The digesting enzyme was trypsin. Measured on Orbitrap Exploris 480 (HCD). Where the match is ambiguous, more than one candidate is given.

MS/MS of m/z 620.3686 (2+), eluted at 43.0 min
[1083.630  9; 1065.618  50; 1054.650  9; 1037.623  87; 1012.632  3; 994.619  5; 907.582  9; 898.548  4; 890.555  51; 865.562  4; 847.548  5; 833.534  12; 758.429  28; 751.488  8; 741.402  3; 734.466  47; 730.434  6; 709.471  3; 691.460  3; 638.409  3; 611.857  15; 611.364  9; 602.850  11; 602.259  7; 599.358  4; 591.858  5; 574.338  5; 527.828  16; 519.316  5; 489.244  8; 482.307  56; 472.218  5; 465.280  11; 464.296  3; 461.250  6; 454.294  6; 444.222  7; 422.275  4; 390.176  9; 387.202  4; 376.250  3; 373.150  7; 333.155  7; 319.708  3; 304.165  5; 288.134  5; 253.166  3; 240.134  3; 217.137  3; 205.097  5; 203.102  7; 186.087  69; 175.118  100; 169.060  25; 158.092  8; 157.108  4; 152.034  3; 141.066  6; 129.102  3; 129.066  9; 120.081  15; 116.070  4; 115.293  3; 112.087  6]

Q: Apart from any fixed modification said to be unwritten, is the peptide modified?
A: No, nothing to report.

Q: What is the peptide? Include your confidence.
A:
- GQFGVIRPPLR - firm, 99%

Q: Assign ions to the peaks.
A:
* 112.087 = immonium R-NH3
* 120.081 = immonium F
* 157.108 = y1-H2O
* 158.092 = a2
* 169.060 = b2-NH3
* 175.118 = y1
* 186.087 = b2
* 205.097 = int. FG
* 304.165 = int. FGV
* 319.708 = y5++
* 333.155 = b3
* 373.150 = b4-NH3
* 376.250 = y6++
* 390.176 = b4
* 454.294 = y8++
* 461.250 = a5
* 464.296 = y4-H2O
* 465.280 = y4-NH3
* 472.218 = b5-NH3
* 482.307 = y4
* 489.244 = b5
* 519.316 = y9-NH3++
* 527.828 = y9++
* 591.858 = y10++
* 611.364 = p-H2O++
* 611.857 = p-NH3++
* 638.409 = y5
* 730.434 = a7
* 734.466 = y6-NH3
* 741.402 = b7-NH3
* 751.488 = y6
* 758.429 = b7
* 833.534 = y7-NH3
* 890.555 = y8-NH3
* 907.582 = y8
* 1037.623 = y9-NH3
* 1054.650 = y9
* 1065.618 = b10

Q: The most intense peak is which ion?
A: m/z 175.118 = y1; the last residue (R), charge 1+.